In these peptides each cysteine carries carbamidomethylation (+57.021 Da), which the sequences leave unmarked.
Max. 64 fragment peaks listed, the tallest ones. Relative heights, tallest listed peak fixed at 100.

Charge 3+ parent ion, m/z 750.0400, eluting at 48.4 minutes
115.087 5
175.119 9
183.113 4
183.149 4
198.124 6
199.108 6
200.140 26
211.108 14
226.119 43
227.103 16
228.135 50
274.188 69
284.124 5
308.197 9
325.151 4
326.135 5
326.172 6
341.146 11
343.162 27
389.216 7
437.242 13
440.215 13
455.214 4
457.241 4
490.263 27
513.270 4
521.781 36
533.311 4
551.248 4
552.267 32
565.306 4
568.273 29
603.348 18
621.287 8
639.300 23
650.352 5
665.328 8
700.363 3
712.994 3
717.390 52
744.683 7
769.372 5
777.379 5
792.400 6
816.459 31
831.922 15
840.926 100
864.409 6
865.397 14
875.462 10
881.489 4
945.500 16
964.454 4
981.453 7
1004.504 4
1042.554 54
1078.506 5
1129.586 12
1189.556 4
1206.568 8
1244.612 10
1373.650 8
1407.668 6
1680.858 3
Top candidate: NLDPQPPIEDSPEVNITDVR
Estimated confidence: 0.99
Calculated mass: 2247.1019 Da; Explained intensity: 89%; Bond coverage: 17 of 19; Protein: Transketolase-like protein 1 (TKTL1, P51854); Position in protein: 257-276; Residues whose order the peaks leave open: N1-L2, P7-I8
Ions assigned:
115.087 5 ?
175.119 9 y_1
183.113 4 ?
183.149 4 ?
198.124 6 int. PQ-28
199.108 6 int. PE-28
200.140 26 a_2
211.108 14 b_2-17
226.119 43 int. PQ
227.103 16 int. PE
228.135 50 b_2
274.188 69 y_2
284.124 5 ?
308.197 9 int. PPI
325.151 4 b_3-18
326.135 5 b_3-17
326.172 6 int. LDP
341.146 11 int. DPQ
343.162 27 b_3
389.216 7 y_3
437.242 13 int. PPIE
440.215 13 b_4
455.214 4 int. PIED
457.241 4 ?
490.263 27 y_4
513.270 4 y_9-17^2+
521.781 36 y_9^2+
533.311 4 int. PQPPI
551.248 4 b_5-17
552.267 32 int. PPIED
565.306 4 ?
568.273 29 b_5
603.348 18 y_5
621.287 8 ?
639.300 23 int. PPIEDS
650.352 5 ?
665.328 8 b_6
700.363 3 y_6-17
712.994 3 ?
717.390 52 y_6
744.683 7 ?
769.372 5 ?
777.379 5 ?
792.400 6 y_14^2+
816.459 31 y_7
831.922 15 y_15-18^2+
840.926 100 y_15^2+
864.409 6 ?
865.397 14 ?
875.462 10 b_8
881.489 4 ?
945.500 16 y_8
964.454 4 ?
981.453 7 ?
1004.504 4 b_9
1042.554 54 y_9
1078.506 5 ?
1129.586 12 y_10
1189.556 4 ?
1206.568 8 b_11
1244.612 10 y_11
1373.650 8 y_12
1407.668 6 ?
1680.858 3 y_15

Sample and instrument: organism=Homo sapiens. The protease here was trypsin. Fragmentation technique: HCD.